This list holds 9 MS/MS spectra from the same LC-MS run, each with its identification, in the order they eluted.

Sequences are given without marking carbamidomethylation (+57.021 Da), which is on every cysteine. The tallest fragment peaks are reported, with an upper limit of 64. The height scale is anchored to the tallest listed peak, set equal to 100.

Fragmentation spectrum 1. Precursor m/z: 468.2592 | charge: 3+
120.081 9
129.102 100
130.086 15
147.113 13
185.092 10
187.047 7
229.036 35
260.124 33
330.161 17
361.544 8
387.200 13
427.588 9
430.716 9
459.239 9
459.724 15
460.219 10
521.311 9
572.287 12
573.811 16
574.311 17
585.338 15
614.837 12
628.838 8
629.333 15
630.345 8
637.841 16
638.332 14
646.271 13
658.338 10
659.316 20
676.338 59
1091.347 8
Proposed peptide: KQTLNARDESIK
Conf.: highly likely
Mods: none; Precursor error: -1.3 ppm; Neutral mass: 1401.756 Da; Order not shown by the fragments: T3-N5, A6-S10
Assigned peaks: [(147.113, "y1"), (573.811, "y10++"), (637.841, "y11++"), (585.338, "b5"), (572.287, "b10++"), (628.838, "b11++"), (129.102, "y1-H2O"), (130.086, "y1-NH3"), (459.239, "y4-NH3"), (629.333, "y11-NH3++"), (120.081, "b2-H2O++"), (574.311, "y10++ M+1")]

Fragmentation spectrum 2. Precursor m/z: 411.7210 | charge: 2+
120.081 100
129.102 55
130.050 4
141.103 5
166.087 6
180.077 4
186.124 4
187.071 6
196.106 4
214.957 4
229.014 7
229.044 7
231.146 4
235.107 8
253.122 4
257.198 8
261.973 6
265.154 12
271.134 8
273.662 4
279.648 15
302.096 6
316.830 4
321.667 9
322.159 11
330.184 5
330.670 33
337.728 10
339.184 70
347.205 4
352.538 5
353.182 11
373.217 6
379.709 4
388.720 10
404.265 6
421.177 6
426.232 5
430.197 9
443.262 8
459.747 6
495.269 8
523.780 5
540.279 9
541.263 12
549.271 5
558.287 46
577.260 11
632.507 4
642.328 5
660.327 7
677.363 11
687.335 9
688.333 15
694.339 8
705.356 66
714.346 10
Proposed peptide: KKGEDFV
Conf.: almost certain
Mods: none; Precursor error: -1.1 ppm; Protein: Malate dehydrogenase, mitochondrial (MDH2, P40926); Position in protein: 328-334; Neutral mass: 821.427 Da; Order not shown by the fragments: G3-E4
Assigned peaks: [(265.154, "y2"), (694.339, "y6"), (257.198, "b2"), (443.262, "b4"), (558.287, "b5"), (279.648, "b5++"), (705.356, "b6"), (353.182, "b6++"), (426.232, "b4-NH3"), (540.279, "b5-H2O"), (541.263, "b5-NH3"), (271.134, "b5-NH3++"), (688.333, "b6-NH3"), (677.363, "a6"), (186.124, "internal KG"), (187.071, "internal GE"), (302.096, "internal GED"), (120.081, "immonium F")]

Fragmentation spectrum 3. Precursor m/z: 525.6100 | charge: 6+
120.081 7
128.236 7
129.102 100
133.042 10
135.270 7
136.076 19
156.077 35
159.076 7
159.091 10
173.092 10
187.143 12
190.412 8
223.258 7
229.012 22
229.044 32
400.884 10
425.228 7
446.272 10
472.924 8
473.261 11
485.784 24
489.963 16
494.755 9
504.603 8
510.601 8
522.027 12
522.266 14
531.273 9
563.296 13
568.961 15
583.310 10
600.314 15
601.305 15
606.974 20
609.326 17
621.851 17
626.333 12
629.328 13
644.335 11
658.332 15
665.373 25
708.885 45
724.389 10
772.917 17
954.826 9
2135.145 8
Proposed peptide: KSSLREKDTATLNCQSSGSKPAARLTWR
Conf.: highly likely
Mods: only the fixed ones; Precursor error: -1.4 ppm; Protein: Cell adhesion molecule 3 (CADM3, Q8N126); Position in protein: 139-166; Neutral mass: 3147.616 Da; Order not shown by the fragments: K1-T11, G18-K20, P21-R28
Assigned peaks: [(485.784, "y8++"), (621.851, "y11++"), (665.373, "y12++"), (708.885, "y13++"), (472.924, "y13+++"), (772.917, "y14++"), (568.961, "y15+++"), (606.974, "y16+++"), (609.326, "b11++"), (600.314, "b11-H2O++"), (133.042, "immonium C(cam)"), (159.091, "immonium W"), (473.261, "y13+++ M+1")]

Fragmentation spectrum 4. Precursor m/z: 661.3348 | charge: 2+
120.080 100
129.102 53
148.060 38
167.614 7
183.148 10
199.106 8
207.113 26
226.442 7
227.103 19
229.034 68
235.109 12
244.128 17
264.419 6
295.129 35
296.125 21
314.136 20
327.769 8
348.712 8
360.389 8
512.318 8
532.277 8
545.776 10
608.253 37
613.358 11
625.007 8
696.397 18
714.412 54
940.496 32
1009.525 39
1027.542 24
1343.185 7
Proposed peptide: KVVGQTTPESFE
Conf.: almost certain
Mods: none; Precursor error: -0.8 ppm; Protein: A-kinase anchor protein 12 (AKAP12, Q02952); Position in protein: 1110-1121; Neutral mass: 1320.655 Da; Order not shown by the fragments: K1-Q5, P8-E9
Assigned peaks: [(148.060, "y1"), (295.129, "y2"), (608.253, "y5"), (512.318, "b5"), (613.358, "b6"), (714.412, "b7"), (940.496, "b9"), (1027.542, "b10"), (696.397, "b7-H2O"), (1009.525, "b10-H2O"), (199.106, "internal TP"), (227.103, "internal PE"), (296.125, "internal PES-H2O"), (314.136, "internal PES"), (120.080, "immonium F")]

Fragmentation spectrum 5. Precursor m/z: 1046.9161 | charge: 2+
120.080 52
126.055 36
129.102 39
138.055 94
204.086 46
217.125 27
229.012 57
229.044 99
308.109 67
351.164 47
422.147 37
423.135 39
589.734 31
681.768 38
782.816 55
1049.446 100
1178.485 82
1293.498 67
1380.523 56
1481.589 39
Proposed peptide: KSLGECCDVEDSTTCFNA
Conf.: highly likely
Mods: only the fixed ones; Precursor error: -0.3 ppm; Protein: Vitamin D-binding protein (GC, P02774); Position in protein: 370-387; Neutral mass: 2091.818 Da; Order not shown by the fragments: K1-V9, T14-C15, F16-A18
Assigned peaks: [(351.164, "y3"), (1049.446, "b9"), (1178.485, "b10"), (589.734, "b10++"), (1293.498, "b11"), (1380.523, "b12"), (1481.589, "b13"), (681.768, "b12-H2O++"), (782.816, "b14-H2O++"), (422.147, "internal CFN"), (120.080, "immonium F")]

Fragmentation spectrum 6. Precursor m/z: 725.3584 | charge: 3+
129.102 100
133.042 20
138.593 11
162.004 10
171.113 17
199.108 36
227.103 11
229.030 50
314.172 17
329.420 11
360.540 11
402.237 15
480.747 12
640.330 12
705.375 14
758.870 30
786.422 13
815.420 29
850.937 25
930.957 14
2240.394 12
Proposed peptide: KLQELSSKADEASELACPTP
Conf.: highly likely
Mods: only the fixed ones; Precursor error: -1.8 ppm; Protein: Fatty acid synthase (FASN, P49327); Position in protein: 2186-2205; Neutral mass: 2173.053 Da; Order not shown by the fragments: K1-S7, K8-E14, P18-P20
Assigned peaks: [(314.172, "y3"), (786.422, "b7"), (758.870, "b14++"), (815.420, "b15++"), (850.937, "b16++"), (930.957, "b17++"), (199.108, "y2-H2O"), (133.042, "immonium C(cam)")]

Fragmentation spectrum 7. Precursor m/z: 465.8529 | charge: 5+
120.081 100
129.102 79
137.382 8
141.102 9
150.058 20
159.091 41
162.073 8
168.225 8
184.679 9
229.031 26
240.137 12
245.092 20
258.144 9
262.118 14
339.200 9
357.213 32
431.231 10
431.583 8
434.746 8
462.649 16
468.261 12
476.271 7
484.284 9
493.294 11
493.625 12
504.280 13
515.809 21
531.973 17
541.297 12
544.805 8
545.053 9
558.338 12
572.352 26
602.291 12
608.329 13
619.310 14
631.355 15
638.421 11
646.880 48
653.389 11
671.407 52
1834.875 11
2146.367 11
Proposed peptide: KEVFDNDGKPRVDILKAHLM
Conf.: highly likely
Mods: none; Precursor error: -1.3 ppm; Protein: Protein phosphatase 3 catalytic subunit alpha (PPP3CA, Q08209); Position in protein: 32-51; Neutral mass: 2324.228 Da; Order not shown by the fragments: K1-E2, N6-D7, G8-K9, P10-L19
Assigned peaks: [(150.058, "y1"), (646.880, "y11++"), (431.583, "y11+++"), (493.294, "y13+++"), (258.144, "b2"), (357.213, "b3"), (504.280, "b4"), (619.310, "b5"), (240.137, "b2-H2O"), (339.200, "b3-H2O"), (484.284, "internal RVDI"), (120.081, "immonium F"), (493.625, "y13+++ M+1")]

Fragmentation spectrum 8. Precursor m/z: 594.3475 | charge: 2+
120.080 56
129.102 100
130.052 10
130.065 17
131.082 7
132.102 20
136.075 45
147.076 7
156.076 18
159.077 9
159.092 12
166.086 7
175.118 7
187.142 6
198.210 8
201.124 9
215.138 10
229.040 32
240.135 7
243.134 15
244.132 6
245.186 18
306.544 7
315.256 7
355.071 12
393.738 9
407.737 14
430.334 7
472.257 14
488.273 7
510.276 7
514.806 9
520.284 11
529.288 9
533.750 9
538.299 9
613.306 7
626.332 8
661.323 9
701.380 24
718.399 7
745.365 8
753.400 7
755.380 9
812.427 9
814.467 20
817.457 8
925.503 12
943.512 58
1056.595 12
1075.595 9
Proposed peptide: KKSDLEIELL
Conf.: highly likely
Mods: none; Precursor error: -0.4 ppm; Protein: Protein FAM107B (FAM107B, Q9H098); Position in protein: 76-85; Neutral mass: 1186.680 Da; Order not shown by the fragments: K1-E6
Assigned peaks: [(132.102, "y1"), (245.186, "y2"), (701.380, "b6"), (814.467, "b7"), (407.737, "b7++"), (943.512, "b8"), (472.257, "b8++"), (1056.595, "b9"), (925.503, "b8-H2O"), (520.284, "b9-NH3++")]

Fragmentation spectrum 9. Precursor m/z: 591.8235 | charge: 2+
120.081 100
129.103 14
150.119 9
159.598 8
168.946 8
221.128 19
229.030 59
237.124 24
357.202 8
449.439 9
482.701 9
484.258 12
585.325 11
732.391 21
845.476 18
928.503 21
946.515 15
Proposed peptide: KVEDLFLTFA
Conf.: highly likely
Mods: none; Precursor error: -0.7 ppm; Protein: Spectrin alpha chain, non-erythrocytic 1 (SPTAN1, Q13813); Position in protein: 2088-2097; Neutral mass: 1181.632 Da; Order not shown by the fragments: K1-L5, F9-A10
Assigned peaks: [(237.124, "y2"), (585.325, "b5"), (732.391, "b6"), (845.476, "b7"), (946.515, "b8"), (120.081, "immonium F")]

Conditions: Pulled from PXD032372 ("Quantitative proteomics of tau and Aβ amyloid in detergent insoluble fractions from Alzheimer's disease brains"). Source organism: Homo sapiens. Conditions of this sample: material: frontal cortex; clinical group: Alzheimer's disease. The peptides come from proteins digested with Lys-N. Acquisition details: instrument Orbitrap Eclipse, fragmentation HCD.